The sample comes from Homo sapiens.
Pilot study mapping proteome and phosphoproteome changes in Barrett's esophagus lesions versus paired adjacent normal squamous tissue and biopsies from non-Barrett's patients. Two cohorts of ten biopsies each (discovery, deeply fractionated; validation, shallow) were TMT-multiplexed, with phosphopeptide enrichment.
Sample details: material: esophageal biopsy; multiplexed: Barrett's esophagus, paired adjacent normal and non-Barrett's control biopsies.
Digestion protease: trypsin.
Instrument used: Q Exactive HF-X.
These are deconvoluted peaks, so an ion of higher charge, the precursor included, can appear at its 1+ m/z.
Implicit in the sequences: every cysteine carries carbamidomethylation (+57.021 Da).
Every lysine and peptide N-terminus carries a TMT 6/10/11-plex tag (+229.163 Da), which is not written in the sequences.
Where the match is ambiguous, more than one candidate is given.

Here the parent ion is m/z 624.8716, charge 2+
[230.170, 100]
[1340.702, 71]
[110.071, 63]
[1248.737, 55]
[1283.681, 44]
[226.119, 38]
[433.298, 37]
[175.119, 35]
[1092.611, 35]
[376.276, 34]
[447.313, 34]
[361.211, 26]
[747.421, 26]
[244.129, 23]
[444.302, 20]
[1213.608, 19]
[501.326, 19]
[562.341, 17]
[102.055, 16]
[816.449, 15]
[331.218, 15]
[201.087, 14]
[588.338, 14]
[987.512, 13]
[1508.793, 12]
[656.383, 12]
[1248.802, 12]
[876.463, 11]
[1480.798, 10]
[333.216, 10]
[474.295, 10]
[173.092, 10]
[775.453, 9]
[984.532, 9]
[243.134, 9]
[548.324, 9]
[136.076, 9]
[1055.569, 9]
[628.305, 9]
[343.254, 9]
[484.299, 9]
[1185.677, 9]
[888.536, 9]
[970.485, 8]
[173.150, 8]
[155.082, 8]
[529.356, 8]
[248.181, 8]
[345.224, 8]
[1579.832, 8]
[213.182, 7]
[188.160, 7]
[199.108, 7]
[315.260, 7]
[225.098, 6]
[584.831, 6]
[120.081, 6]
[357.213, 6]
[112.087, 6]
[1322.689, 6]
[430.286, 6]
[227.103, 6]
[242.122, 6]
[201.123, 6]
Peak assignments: {"230.170": "cleaved tag", "333.216": "a1", "361.211": "b1", "376.276": "y1", "433.298": "y2", "474.295": "b2", "548.324": "y3", "588.338": "b3", "775.453": "y5", "816.449": "b5", "888.536": "y6", "1248.737": "precursor"}
Rank 1: MINIDGK
P(correct): 99%
Alternative assignments: none close
Formula: C49[13C]8H99N11[15N]2O15S; Monoisotopic mass: 1247.7313 Da; Observed mass: 1247.729 Da